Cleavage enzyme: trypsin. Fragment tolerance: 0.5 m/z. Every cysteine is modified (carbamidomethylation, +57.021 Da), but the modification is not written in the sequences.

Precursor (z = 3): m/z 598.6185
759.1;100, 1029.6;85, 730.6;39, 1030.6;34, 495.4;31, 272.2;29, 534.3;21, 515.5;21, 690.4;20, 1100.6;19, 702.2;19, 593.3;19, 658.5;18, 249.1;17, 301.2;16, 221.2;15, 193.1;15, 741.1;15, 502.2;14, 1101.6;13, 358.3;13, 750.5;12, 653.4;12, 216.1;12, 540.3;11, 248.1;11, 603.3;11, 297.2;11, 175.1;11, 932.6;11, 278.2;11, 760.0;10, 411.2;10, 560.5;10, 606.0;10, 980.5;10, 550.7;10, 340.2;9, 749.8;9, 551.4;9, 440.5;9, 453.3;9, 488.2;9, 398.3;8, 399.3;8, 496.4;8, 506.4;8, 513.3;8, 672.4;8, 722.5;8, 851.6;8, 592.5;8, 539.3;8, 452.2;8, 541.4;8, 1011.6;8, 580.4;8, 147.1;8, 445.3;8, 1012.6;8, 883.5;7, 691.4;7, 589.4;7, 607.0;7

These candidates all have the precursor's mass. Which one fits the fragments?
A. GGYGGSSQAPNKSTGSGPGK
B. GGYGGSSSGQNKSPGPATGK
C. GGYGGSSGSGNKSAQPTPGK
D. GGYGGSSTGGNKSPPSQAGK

The answer is A.

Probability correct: 0.99
Identified fragments: [(759.1, "y_17^2+"), (1029.6, "y_11"), (730.6, "y_16^2+"), (1030.6, "y_11 isotope"), (515.5, "y_11^2+"), (690.4, "y_8"), (1100.6, "y_12"), (702.2, "y_15^2+"), (658.5, "y_14^2+"), (301.2, "y_3"), (502.2, "y_6"), (1101.6, "y_12 isotope"), (358.3, "y_4"), (603.3, "y_7"), (932.6, "y_10"), (278.2, "b_3"), (606.0, "y_13-H2O^2+"), (550.7, "y_12^2+"), (340.2, "y_4-H2O"), (506.4, "y_11-H2O^2+ or y_17^3+"), (1011.6, "y_11-H2O"), (147.1, "y_1"), (445.3, "y_5"), (691.4, "y_8 isotope")]